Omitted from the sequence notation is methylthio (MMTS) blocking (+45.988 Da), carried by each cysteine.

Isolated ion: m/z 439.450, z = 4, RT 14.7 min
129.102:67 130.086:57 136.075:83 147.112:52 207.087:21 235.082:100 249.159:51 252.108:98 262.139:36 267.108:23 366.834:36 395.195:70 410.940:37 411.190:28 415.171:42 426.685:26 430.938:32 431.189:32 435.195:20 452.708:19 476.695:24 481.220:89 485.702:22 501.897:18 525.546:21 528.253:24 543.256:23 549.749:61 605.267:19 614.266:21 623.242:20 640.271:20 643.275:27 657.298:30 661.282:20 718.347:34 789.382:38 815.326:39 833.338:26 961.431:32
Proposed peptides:
- NHYIEHGDAGNREDK 99%
Modified residues: none
Share of listed intensity explained: 77%
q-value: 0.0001
From protein: Ribosomal protein L30 ferredoxin-like fold domain-containing protein (AXG93_4492s1460, A0A176W789)
Location: 222-236
Measured neutral mass: 1753.771 Da
Peak labels: [(129.102, "y1-H2O"), (130.086, "y1-NH3"), (136.075, "immonium Y"), (147.112, "y1"), (235.082, "b2-NH3"), (252.108, "b2"), (262.139, "y2"), (267.108, "internal EH"), (366.834, "y10(3+)"), (395.195, "y7(2+)"), (410.940, "y14(4+)"), (411.190, "y14(4+) iso1"), (415.171, "b3"), (435.195, "parent-NH3(4+)"), (452.708, "y8(2+)"), (481.220, "y9(2+)"), (501.897, "y13(3+)"), (528.253, "b4"), (543.256, "internal HYIE"), (549.749, "y10(2+)"), (605.267, "y11-H2O(2+)"), (614.266, "y11(2+)"), (640.271, "b5-NH3"), (657.298, "b5"), (718.347, "y6"), (789.382, "y7"), (961.431, "y9")]

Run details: The origin of the sample is Marchantia polymorpha. Protease used: trypsin. Acquisition: HCD on Orbitrap Exploris 480.